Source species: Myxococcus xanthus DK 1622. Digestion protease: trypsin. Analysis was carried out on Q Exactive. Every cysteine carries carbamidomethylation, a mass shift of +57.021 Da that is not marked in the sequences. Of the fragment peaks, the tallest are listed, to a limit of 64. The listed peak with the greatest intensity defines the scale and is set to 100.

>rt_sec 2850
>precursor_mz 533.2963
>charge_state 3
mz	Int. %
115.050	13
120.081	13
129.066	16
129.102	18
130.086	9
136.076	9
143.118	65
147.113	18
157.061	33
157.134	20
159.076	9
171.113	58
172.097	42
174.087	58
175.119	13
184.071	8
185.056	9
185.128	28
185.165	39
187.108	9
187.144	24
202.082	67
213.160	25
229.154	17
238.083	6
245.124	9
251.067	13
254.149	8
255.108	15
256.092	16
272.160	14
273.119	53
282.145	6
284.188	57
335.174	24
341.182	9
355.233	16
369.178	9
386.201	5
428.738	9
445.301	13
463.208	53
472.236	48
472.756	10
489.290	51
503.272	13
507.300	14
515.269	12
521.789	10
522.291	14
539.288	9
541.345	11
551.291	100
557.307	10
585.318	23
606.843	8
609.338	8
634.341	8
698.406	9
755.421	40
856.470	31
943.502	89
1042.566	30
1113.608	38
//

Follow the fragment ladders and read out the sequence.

Given a precursor m/z of 533.2963 and a charge of 3+, the neutral mass equals 1596.867 Da.

The y series goes from the C-terminus, and its starting value is water plus a proton (19.018):
y1 147.113: +128.095 = K
y3 335.174: +188.061 = a gap (could be G + M, or S + T, in either order)
y4 472.236: +137.062 = H
y5 585.318: +113.082 = L/I
y6 698.406: +113.088 = L/I
y7 755.421: +57.015 = G
y8 856.470: +101.049 = T
y9 943.502: +87.032 = S
y10 1042.566: +99.064 = V
y11 1113.608: +71.042 = A
Delta (MH+ - last y): 484.27 = a gap of unknown composition

b ladder, starting at 1.007 for a proton, read from the N-terminus:
b2 202.082: +201.075 = a gap (could be N + S, in either order)
b3 273.119: +71.037 = A
b4 386.201: +113.082 = L/I

From b 386.201, y 1113.608 and the neutral mass: 99.07 = V

What the steps support is [gap 201.075]ALVAVSTGLLH[gap 188.061]K; they leave the rest open. L is written for L/I.

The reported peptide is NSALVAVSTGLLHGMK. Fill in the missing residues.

201.075 Da is NS, whose residues add up to 201.075.
188.061 Da is GM, whose residues add up to 188.062.
Total: 1596.866 Da calculated, 1596.867 Da from the precursor.

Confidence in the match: confident, 99%
Assigned peaks: y(1)-H2O at 129.102; y(1)-NH3 at 130.086; internal VA-CO at 143.118; y(1) at 147.113; internal AL-CO at 157.134; internal SA at 159.076; internal VA at 171.113; a(2) at 174.087; b(2)-H2O at 184.071; b(2)-NH3 at 185.056; internal AL at 185.128; internal LV-CO at 185.165; internal VS at 187.108; b(2) at 202.082; internal LV at 213.160; a(3) at 245.124; internal SAL-H2O at 254.149; b(3)-H2O at 255.108; b(3)-NH3 at 256.092; internal SAL at 272.160; b(3) at 273.119; y(3) at 335.174; internal ALVA at 355.233; b(4)-NH3 at 369.178; b(4) at 386.201; y(8) 2+ at 428.738; y(4) at 472.236; y(10) 2+ at 521.789; y(11) 2+ at 557.307; y(5) at 585.318; y(12) 2+ at 606.843; y(6) at 698.406; y(7) at 755.421; y(8) at 856.470; y(9) at 943.502; y(10) at 1042.566; y(11) at 1113.608